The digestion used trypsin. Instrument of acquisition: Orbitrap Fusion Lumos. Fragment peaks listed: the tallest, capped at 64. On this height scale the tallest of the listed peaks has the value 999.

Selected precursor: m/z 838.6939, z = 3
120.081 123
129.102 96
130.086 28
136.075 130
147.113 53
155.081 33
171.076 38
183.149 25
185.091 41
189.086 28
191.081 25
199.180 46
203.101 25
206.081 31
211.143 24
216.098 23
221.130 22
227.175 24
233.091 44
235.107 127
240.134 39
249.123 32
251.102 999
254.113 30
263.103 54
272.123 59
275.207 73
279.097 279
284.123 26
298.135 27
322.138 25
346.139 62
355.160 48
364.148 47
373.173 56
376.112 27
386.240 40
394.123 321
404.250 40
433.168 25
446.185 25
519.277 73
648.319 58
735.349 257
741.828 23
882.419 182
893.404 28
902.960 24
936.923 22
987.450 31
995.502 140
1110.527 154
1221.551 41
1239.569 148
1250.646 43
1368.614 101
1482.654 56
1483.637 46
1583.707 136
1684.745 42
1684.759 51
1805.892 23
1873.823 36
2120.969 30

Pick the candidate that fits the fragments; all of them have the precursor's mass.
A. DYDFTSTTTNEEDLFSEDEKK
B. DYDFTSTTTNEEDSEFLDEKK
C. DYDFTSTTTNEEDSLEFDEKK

Best fit: A
Count the b and y ions that match: 21 for A, 18 for B and 18 for C.

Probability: 99%
Annotation: 120.081 (Imm-F); 129.102 (y1-18); 130.086 (y1-17); 136.075 (Imm-Y); 147.113 (y1); 171.076 (TS-18 internal); 185.091 (TT-18 internal); 189.086 (TS internal); 203.101 (TT internal); 216.098 (TN internal); 221.130 (FT-28 internal); 235.107 (FS internal); 249.123 (FT internal); 251.102 (a2); 263.103 (DF internal); 275.207 (y2); 279.097 (b2); 346.139 (DFT-18 internal); 355.160 (DEK-18 internal); 364.148 (DFT internal); 373.173 (DEK internal); 376.112 (b3-18); 386.240 (y3-18); 394.123 (b3); 404.250 (y3); 446.185 (TTNE internal); 519.277 (y4); 648.319 (y5); 735.349 (y6); 741.828 (y12(2+)); 882.419 (y7); 893.404 (y15(2+)); 936.923 (y16(2+)); 987.450 (y17(2+)); 995.502 (y8); 1110.527 (y9); 1221.551 (y10-18); 1239.569 (y10); 1368.614 (y11); 1482.654 (y12); 1583.707 (y13); 1684.759 (y14); 2120.969 (y18)